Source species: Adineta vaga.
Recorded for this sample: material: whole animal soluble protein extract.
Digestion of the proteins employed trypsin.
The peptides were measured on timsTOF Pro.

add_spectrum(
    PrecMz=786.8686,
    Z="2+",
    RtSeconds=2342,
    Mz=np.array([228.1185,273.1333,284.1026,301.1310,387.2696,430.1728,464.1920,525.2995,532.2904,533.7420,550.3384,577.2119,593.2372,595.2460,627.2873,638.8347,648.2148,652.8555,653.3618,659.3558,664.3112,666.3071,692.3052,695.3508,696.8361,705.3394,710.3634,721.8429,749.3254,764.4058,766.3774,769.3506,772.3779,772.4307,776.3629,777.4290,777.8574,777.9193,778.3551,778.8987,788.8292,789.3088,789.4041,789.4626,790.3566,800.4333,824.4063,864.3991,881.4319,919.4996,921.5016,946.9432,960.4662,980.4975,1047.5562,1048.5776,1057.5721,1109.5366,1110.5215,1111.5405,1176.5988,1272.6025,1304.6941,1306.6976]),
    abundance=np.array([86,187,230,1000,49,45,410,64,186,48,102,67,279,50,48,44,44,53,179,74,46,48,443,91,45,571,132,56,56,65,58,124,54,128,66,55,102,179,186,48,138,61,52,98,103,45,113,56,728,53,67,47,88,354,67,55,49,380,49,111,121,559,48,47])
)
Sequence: YHYEVGNC[Carbamidomethyl]YVLR (firm)
Mods: carbamidomethylation on C8
Matched intensity: 62%
Bond coverage: 9 of 11
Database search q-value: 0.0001
Fragment matches: 387.2696 y(3) +VLR, 550.3384 y(4) +Y, 710.3634 y(5) +C[Carbamidomethyl], 824.4063 y(6) +N, 881.4319 y(7) +G, 980.4975 y(8) +V, 1109.5366 y(9) +E, 1272.6025 y(10) +Y, 705.3394 y(11) 2+ +H, 301.1310 b(2) +YH, 464.1920 b(3) +Y, 593.2372 b(4) +E, 692.3052 b(5) +V, 749.3254 b(6) +G, 864.3991 y(7)-NH3, 273.1333 a(2), 664.3112 a(5), 777.8574 precursor-H2O 2+, 778.3551 precursor-NH3 2+, 430.1728 int. HYE